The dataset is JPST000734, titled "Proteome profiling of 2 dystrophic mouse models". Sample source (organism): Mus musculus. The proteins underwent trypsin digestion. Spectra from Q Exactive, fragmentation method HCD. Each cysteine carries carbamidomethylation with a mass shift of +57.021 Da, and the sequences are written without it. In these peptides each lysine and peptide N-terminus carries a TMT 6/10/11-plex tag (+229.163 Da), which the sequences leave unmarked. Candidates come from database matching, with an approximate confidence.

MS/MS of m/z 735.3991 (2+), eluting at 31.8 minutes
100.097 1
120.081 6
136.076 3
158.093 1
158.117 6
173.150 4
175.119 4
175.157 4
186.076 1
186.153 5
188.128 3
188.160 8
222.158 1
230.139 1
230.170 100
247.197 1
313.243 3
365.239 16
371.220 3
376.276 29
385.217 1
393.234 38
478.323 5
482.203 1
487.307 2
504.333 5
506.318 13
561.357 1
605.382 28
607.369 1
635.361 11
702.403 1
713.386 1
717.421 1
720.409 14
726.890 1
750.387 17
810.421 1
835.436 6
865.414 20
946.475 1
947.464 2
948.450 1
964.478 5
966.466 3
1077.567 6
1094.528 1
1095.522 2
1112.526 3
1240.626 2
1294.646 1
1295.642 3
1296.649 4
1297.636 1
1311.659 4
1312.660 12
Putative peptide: YIEDDTQK
Estimated probability: 0.99
PTMs: only the fixed ones; Chemical formula: C59[13C]8H106N12[15N]2O22; Theoretical neutral mass: 1468.7815 Da; Precursor mass error: +1.4 ppm; Bond coverage: 7 of 7; Protein match: Guanine nucleotide exchange factor C9orf72 homolog (C9orf72, Q6DFW0); Location: 415-422
Fragment annotation: y1 +K 376.276, y2 +Q 504.333, y3 +T 605.382, y4 +D 720.409, y5 +D 835.436, y6 +E 964.478, y7 +I 1077.567, b1 +Y 393.234, b2 +I 506.318, b3 +E 635.361, b4 +D 750.387, b5 +D 865.414, b6 +T 966.466, b7 +Q 1094.528, y2-NH3 487.307, y4-H2O 702.403, y6-H2O 946.475, b6-H2O 948.450, a1 365.239, a2 478.323, a3 607.369, p-NH3^2 726.890, Y immonium 136.076, intact tag 230.170